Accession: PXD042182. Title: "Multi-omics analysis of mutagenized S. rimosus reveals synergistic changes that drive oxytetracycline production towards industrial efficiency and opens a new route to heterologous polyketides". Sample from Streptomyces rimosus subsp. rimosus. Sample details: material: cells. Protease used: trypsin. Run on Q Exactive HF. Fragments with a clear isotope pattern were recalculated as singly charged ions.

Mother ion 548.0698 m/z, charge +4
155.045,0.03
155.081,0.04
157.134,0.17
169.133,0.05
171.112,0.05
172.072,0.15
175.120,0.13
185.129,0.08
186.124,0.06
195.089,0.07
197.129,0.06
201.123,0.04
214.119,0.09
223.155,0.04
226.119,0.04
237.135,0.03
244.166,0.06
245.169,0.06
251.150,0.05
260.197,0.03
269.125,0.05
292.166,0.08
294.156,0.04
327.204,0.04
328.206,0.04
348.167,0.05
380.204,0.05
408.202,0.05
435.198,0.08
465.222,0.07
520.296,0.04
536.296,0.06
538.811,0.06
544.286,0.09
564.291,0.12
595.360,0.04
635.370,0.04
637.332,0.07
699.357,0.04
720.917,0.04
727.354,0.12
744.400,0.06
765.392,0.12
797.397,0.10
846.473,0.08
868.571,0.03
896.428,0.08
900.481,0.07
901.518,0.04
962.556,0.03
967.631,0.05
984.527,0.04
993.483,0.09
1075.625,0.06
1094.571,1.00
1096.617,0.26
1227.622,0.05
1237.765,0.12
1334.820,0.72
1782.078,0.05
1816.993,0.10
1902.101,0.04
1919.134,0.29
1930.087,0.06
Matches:
* GNVHGVYKPGNVVLRPELLK - confident, 99%
Modifications: none | Formula: C100H165N29O26 | Calculated monoisotopic mass: 2188.2481 Da | Error: +0.9 ppm | Taxon: Streptomyces rimosus
Fragment assignments: 1334.820 (y(12)) | 1919.134 (y(17)) | 172.072 (b(2)) | 564.291 (b(6)) | 727.354 (b(7)) | 1237.765 (y(11)) | 1816.993 (b(17)) | 465.222 (b(5)) | 900.481 (b(17)-NH3²⁺) | 536.296 (a(6)) | 1930.087 (b(18)) | 408.202 (b(4)) | 967.631 (y(8)) | 1782.078 (y(16)) | 269.125 (PGN internal) | 380.204 (a(4)) | 294.156 (VHG internal) | 1902.101 (y(17)-NH3) | 699.357 (a(7)) | 868.571 (y(7)) | 155.045 (b(2)-NH3) | 260.197 (y(2))